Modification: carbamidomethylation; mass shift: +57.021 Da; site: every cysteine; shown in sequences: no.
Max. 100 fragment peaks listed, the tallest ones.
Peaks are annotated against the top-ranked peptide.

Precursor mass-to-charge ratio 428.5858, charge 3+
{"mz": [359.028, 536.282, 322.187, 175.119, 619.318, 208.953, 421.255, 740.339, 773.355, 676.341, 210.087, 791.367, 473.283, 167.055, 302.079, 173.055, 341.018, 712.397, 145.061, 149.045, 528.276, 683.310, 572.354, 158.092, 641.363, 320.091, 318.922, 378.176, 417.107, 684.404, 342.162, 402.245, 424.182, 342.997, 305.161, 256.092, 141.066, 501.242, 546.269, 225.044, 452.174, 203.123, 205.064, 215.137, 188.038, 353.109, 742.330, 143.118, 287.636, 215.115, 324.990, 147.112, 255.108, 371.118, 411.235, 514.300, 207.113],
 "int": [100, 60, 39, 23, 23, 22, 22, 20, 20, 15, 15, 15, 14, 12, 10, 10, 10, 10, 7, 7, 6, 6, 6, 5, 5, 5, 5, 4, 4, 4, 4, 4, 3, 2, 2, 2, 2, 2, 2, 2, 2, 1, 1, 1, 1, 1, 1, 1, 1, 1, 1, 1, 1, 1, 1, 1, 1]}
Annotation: 175.119 (y1), 402.245 (y3), 473.283 (y4), 572.354 (y5), 528.276 (b4), 641.363 (b5), 712.397 (b6), 158.092 (y1-NH3), 684.404 (a6)
Proposed sequence: LREELAVANLR
Confidence: 90%
Modified residues: none
Precursor error: -0.1 ppm
Intensity explained: 14%
Bond coverage: 6 of 10
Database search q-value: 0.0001
Taxon: Caenorhabditis elegans
Stretches of unproven order: L1-E4, N9-L10

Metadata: The sample under study is from Caenorhabditis elegans. Sample details: material: whole worm lysate, RNA bait pulldown; time: gravid adult; medium: NGM plates with E. coli HB101. Protease: trypsin. The instrument in this experiment was Q Exactive. Multiply charged fragments may be listed at their singly charged m/z, since the data were charge-deconvoluted.